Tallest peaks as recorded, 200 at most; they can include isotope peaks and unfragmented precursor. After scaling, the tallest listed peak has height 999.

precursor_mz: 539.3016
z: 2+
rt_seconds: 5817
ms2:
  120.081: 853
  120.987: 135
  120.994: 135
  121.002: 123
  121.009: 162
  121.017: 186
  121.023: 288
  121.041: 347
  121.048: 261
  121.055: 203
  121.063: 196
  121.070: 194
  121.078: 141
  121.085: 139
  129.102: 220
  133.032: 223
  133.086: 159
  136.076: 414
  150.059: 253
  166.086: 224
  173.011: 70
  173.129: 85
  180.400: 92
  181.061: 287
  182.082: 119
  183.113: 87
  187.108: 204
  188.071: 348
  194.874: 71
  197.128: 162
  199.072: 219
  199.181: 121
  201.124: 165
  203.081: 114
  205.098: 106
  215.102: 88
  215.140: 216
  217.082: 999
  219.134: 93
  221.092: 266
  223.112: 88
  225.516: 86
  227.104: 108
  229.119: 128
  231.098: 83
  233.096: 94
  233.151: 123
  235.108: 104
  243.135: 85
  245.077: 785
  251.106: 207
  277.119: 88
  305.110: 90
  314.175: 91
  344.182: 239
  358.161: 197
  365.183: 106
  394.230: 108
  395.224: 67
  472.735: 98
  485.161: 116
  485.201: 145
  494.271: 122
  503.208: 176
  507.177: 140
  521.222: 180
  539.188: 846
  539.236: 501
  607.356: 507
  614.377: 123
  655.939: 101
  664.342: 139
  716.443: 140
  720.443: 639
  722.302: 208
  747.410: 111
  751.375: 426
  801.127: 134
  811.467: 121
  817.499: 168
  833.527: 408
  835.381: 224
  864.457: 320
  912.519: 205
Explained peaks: 120.08 imm F, 166.09 y1, 217.08 a2, 245.08 b2, 358.16 b3, 494.27 y4, 607.36 y5, 720.44 y6, 811.47 b7, 833.53 y7, 912.52 b8
Peptide: DELLIRATF - 99%
Modified residues: none
Molecular formula: C49H80N12O15
Theoretical neutral mass: 1076.5866 Da
Precursor error: +1.9 ppm
Explained intensity: 28%
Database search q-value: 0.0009
Order not shown by the fragments: D1-E2, R6-A7

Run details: This one is from Homo sapiens. Sample conditions: material: primary tumor tissue (large intestine); clinical group: colorectal adenocarcinoma; extract: HLA class I peptides (W6/32 immunoprecipitation). Proteolytic digestion was not part of the sample preparation. Spectra from Orbitrap Ascend.